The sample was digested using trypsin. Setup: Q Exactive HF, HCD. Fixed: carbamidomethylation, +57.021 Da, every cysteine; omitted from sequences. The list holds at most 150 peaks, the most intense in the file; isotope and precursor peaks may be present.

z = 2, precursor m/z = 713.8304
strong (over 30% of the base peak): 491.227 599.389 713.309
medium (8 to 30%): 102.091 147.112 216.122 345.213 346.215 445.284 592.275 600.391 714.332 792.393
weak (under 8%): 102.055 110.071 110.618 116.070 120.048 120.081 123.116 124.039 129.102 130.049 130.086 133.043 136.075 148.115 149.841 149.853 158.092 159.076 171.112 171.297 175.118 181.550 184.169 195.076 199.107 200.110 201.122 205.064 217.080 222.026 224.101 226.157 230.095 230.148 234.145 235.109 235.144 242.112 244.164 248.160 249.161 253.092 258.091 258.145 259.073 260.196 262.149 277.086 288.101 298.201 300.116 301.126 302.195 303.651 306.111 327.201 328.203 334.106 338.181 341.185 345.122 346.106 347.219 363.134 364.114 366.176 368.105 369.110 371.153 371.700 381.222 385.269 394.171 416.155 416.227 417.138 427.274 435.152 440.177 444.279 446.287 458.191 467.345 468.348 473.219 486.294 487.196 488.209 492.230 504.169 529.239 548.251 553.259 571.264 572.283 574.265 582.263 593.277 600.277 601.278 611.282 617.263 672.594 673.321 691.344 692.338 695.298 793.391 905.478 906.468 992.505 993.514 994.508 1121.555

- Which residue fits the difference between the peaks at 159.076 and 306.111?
  The gap is 147.035, which matches methionine (M) with oxidation, residue mass 147.035.

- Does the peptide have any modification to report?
  Yes. On the peptide: oxidation on M3.

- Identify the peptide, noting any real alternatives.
  TGM[Oxidation]ESLTVTPCSK - 0.99

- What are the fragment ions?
  147.112 y1; 234.145 y2; 394.171 y3; 491.227 y4; 592.275 y5; 691.344 y6; 792.393 y7; 905.478 y8; 992.505 y9; 1121.555 y10; 159.076 b2; 306.111 b3; 435.152 b4; 129.102 y1-H2O; 130.086 y1-NH3; 473.219 y4-H2O; 574.265 y5-H2O; 242.112 b3-CH4SO; 288.101 b3-H2O; 371.153 b4-CH4SO; 458.191 b5-CH4SO; 617.263 b6-H2O; 334.106 internal GM[Oxidation]E; 345.122 internal PCS; 346.106 internal M[Oxidation]ES-H2O; 364.114 internal M[Oxidation]ES; 102.055 Imm-E; 133.043 Imm-C(cam); 148.115 y1+i; 492.230 y4+i; 593.277 y5+i; 793.391 y7+i; 993.514 y9+i